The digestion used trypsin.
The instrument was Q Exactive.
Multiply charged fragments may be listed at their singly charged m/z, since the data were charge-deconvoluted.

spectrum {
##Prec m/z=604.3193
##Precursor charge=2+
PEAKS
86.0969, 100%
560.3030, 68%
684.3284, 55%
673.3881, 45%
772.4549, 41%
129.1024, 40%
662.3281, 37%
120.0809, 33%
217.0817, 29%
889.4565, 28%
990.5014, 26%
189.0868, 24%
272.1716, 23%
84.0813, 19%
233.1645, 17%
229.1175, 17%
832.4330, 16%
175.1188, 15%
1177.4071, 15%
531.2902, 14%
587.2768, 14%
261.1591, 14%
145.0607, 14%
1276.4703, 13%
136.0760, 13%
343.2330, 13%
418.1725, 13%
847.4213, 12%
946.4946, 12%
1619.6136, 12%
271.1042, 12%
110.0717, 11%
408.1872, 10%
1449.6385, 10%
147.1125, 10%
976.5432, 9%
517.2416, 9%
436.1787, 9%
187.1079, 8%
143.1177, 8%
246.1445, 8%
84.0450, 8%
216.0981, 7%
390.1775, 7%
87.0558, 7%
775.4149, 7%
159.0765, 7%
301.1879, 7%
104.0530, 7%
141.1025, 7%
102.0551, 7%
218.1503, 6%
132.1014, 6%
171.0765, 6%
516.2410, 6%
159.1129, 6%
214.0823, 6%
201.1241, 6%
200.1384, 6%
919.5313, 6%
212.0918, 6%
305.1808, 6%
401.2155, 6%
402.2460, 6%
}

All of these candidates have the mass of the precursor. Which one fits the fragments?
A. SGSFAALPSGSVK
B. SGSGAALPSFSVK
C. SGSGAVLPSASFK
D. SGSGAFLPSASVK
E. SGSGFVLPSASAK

E = SGSGFVLPSASAK. b and y ions matched to peaks: 3 for A, 4 for B, 4 for C, 4 for D and 11 for E.

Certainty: 99%
Annotated peaks: {"86.0969": "L/I immonium", "560.3030": "y6", "673.3881": "y7", "772.4549": "y8", "129.1024": "y1-H2O", "120.0809": "F immonium", "990.5014": "b11", "84.0813": "K-NH3 immonium", "145.0607": "b2", "418.1725": "b5-H2O", "271.1042": "b4-H2O", "408.1872": "a5", "147.1125": "y1", "976.5432": "y10", "517.2416": "b6-H2O", "436.1787": "b5", "159.0765": "int(SA)", "218.1503": "y2", "214.0823": "b3-H2O", "201.1241": "y2-NH3", "200.1384": "y2-H2O", "919.5313": "y9", "305.1808": "y3"}